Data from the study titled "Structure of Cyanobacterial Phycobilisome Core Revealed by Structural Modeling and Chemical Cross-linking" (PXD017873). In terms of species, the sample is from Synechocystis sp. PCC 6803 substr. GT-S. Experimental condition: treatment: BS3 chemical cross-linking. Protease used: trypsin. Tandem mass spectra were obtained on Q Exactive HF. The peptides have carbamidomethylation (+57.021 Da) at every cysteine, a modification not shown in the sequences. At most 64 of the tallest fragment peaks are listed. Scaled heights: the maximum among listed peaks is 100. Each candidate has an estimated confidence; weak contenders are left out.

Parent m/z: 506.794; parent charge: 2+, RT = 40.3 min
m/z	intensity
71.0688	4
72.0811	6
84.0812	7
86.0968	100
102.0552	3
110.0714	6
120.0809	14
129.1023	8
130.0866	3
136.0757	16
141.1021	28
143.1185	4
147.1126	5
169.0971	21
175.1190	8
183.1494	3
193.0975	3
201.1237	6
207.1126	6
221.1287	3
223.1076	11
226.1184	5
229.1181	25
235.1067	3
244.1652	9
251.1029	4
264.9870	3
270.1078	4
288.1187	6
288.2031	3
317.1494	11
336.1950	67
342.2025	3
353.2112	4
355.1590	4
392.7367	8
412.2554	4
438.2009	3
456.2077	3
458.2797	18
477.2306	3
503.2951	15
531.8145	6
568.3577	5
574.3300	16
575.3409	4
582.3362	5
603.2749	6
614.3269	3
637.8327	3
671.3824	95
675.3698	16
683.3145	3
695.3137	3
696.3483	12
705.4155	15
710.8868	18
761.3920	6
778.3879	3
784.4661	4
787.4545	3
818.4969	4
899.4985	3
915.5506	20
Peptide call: LDIPAGTAVR
How sure: confident, 99%
Modifications: none
Elemental formula: C44H77N13O14
Calculated monoisotopic mass: 1011.5713 Da
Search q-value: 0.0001
From protein: Urease subunit beta (ureB, P74386)
Organism: Synechocystis sp.
Residues the ladder does not order: G6-V9
Peaks accounted for: 72.08 [immonium V], 86.10 [immonium L/I], 141.10 [int PA-CO], 169.10 [int PA], 175.12 [y1], 201.12 [a2], 226.12 [int PAG], 229.12 [b2], 336.20 [y7++], 342.20 [b3], 392.74 [y8++], 503.30 [y5], 574.33 [y6], 671.38 [y7], 784.47 [y8], 899.50 [y9]